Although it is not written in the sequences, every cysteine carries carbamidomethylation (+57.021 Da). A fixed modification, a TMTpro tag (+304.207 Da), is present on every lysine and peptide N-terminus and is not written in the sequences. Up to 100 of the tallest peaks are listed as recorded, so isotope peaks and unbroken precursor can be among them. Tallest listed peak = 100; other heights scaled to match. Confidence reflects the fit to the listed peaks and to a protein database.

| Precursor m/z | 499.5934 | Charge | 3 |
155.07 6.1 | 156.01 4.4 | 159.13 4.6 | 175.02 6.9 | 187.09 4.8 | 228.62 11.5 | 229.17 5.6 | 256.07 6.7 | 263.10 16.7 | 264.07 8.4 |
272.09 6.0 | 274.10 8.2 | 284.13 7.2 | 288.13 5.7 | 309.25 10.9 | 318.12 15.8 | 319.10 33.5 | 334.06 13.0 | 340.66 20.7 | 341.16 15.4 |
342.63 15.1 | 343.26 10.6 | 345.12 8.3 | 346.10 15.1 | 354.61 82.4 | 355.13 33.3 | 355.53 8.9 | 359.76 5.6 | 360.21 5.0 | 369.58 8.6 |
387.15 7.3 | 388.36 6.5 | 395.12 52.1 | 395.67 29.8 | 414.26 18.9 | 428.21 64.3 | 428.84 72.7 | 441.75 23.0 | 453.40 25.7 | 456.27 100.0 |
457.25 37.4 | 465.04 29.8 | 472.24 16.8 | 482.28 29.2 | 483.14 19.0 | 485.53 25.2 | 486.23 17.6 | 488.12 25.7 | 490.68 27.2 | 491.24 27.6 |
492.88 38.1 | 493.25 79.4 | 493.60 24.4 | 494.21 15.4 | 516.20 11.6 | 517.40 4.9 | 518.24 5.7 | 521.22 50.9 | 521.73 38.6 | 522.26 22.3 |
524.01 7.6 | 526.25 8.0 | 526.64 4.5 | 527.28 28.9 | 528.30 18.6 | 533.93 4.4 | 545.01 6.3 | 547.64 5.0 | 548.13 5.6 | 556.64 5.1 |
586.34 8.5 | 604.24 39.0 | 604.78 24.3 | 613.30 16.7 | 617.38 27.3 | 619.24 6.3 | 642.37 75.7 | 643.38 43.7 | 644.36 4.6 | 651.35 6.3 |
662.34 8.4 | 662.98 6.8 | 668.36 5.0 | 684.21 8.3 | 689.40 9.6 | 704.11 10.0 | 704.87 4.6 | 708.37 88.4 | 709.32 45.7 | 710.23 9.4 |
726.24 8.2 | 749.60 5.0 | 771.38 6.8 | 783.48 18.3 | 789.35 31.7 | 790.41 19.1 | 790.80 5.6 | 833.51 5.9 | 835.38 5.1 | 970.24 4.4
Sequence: CGWFDAPIAR
Est. probability: 0.99
Modified residues: only the fixed ones
Elemental formula: C62[13C]7H102N16[15N]2O17S
Calculated monoisotopic mass: 1495.7567 Da
Precursor error: +1.1 ppm
Share of listed intensity explained: 33%
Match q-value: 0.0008
From protein: Adenylosuccinate synthetase (purA, A0A291QCP7)
Precursor neutral mass: 1495.758 Da
Residues the ladder does not order: C1-G2, P7-A9
Annotation: 175.02: y1, 456.27: y4, 228.62: y4++, 527.28: y5, 642.37: y6, 789.35: y7, 395.12: y7++, 488.12: y8++, 708.37: b3, 521.22: b6++, 341.16: y3-H2O, 771.38: y7-H2O, 617.38: b8-H2O++, 493.60: prec-H2O+++, 159.13: Imm-W, 457.25: y4 M+1, 709.32: b3 M+1, 790.41: y7 M+1

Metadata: The sample was sourced from Streptomyces formicae. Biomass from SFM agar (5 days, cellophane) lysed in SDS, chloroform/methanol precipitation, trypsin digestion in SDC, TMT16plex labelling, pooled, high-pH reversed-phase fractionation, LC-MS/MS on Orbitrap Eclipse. Sample details: material: whole-cell biomass; medium: SFM agar; time: 5 days growth. Enzymatic digestion was performed using trypsin. Mass spectrometer: Orbitrap Eclipse. Fragmentation method: CID. Fragments were measured at unit resolution, so match them within 0.5 m/z.